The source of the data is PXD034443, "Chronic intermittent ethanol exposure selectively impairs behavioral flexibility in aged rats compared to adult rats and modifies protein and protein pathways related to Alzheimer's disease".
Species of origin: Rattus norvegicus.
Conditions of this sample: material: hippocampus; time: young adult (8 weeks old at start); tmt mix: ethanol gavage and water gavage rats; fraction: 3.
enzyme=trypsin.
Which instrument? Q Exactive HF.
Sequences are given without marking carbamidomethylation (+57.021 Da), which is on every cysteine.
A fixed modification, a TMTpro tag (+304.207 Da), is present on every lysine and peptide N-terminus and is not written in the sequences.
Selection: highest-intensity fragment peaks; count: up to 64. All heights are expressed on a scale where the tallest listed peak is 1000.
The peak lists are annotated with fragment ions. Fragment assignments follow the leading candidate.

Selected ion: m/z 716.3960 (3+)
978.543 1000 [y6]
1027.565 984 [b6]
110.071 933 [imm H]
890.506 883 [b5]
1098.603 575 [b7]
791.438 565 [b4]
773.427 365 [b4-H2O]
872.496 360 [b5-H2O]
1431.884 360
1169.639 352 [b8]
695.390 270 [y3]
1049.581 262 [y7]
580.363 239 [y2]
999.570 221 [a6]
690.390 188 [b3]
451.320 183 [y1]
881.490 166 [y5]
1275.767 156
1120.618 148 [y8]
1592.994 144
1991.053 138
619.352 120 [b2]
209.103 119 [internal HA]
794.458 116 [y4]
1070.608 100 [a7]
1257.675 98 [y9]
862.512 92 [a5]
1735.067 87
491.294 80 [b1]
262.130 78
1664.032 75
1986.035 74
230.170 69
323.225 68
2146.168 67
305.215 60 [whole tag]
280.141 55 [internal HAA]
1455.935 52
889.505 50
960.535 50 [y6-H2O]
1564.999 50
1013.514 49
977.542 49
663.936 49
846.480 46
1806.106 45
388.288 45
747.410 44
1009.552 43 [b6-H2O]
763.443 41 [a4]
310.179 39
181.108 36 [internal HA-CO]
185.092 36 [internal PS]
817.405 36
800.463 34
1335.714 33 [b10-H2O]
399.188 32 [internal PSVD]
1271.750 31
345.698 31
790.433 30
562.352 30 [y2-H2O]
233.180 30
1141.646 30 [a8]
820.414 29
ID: WQATVHAAPSVDEK (prob. 0.99)
Precursor mass error: -0.3 ppm
Bonds covered: 13 of 13
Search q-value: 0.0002
Protein match: Mitochondrial ribosomal protein S30 (Mrps30, A0A8I6AUY4)
Location: 66-79
Protein's organism: Rattus norvegicus
Residues whose order the peaks leave open: none